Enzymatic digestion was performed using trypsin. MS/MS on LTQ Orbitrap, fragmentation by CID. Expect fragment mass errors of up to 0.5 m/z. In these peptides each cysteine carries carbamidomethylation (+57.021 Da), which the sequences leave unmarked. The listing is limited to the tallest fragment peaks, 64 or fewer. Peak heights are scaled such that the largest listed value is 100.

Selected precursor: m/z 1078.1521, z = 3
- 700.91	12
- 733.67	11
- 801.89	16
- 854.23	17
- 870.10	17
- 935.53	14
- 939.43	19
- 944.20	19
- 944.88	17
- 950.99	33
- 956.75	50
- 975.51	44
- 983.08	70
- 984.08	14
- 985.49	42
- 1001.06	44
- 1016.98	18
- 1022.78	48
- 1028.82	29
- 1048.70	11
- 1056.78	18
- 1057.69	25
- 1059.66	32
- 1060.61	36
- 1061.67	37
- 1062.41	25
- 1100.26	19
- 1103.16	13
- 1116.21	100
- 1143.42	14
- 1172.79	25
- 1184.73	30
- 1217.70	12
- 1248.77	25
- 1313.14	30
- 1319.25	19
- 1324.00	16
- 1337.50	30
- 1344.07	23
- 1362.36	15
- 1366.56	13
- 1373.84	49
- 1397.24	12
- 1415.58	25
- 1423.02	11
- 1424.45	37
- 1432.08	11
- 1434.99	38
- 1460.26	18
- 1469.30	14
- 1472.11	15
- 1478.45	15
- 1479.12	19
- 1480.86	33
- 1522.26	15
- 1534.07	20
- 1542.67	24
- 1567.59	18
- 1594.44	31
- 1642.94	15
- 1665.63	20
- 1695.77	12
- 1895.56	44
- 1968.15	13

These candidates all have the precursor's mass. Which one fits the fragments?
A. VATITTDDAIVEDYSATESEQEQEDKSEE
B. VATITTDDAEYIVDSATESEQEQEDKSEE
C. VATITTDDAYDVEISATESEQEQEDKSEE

The answer is A. Counting the matched b and y ions gives 17 for A, 14 for B and 15 for C.

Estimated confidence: very strong
Peak annotations: 1337.50 is y11; 733.67 is y12 2+; 944.88 is y16 2+; 1116.21 is y19 2+; 1172.79 is y20 2+; 1373.84 is y24 2+; 1424.45 is y25 2+; 1480.86 is y26 2+; 1001.06 is b10; 1100.26 is b11; 1594.44 is b15; 1665.63 is b16; 1895.56 is b18; 1056.78 is b20 2+; 1184.73 is b22 2+; 1248.77 is b23 2+; 1313.14 is b24 2+; 1434.99 is b26 2+; 1478.45 is b27 2+; 1103.16 is y9-H2O; 1319.25 is y11-H2O; 854.23 is y15-H2O 2+; 1057.69 is y18-H2O 2+; 1472.11 is y26-H2O 2+; 870.10 is b9-H2O; 939.43 is b18-H2O 2+; 1534.07 is b28-H2O 2+; 1567.59 is y13 or y28 2+